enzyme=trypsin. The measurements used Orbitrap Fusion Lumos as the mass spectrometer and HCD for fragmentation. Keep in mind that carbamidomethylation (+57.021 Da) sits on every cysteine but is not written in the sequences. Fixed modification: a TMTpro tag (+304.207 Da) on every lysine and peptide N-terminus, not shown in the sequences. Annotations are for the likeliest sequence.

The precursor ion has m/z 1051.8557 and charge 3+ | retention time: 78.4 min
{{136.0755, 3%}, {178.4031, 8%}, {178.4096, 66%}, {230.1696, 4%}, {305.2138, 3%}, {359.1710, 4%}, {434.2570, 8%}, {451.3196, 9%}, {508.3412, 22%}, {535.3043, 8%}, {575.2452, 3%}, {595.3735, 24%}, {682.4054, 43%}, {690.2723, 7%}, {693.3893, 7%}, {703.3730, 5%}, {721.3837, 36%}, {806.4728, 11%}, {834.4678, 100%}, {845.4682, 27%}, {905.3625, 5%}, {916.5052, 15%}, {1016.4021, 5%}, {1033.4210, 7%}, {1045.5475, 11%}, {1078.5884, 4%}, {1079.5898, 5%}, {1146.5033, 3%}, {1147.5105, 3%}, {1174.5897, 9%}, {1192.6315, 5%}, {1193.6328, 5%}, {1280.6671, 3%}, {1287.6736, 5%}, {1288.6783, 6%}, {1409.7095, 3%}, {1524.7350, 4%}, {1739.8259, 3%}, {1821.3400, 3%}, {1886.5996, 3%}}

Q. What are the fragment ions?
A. 451.32 -> y1+; 508.34 -> y2+; 595.37 -> y3+; 682.41 -> y4+; 845.47 -> y5+; 916.51 -> y6+; 1045.55 -> y7+; 1174.59 -> y8+; 1287.67 -> y9+; 434.26 -> b1+; 535.30 -> b2+; 721.38 -> b3+; 834.47 -> b4+; 1078.59 -> b6+; 1192.63 -> b7+; 703.37 -> b3-H2O+; 693.39 -> a3+; 806.47 -> a4+; 359.17 -> internal PFN; 575.25 -> internal PFNSE; 690.27 -> internal PFNSED; 136.08 -> Imm-Y; 305.21 -> tag ion; 1079.59 -> b6+ isotope; 1193.63 -> b7+ isotope; 1288.68 -> y9+ isotope

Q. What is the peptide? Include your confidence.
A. ETWIPFNSEDSQQLEEAYSSGK 0.99

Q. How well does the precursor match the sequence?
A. That is an error of +0.6 ppm, since the calculated m/z is 1051.8551.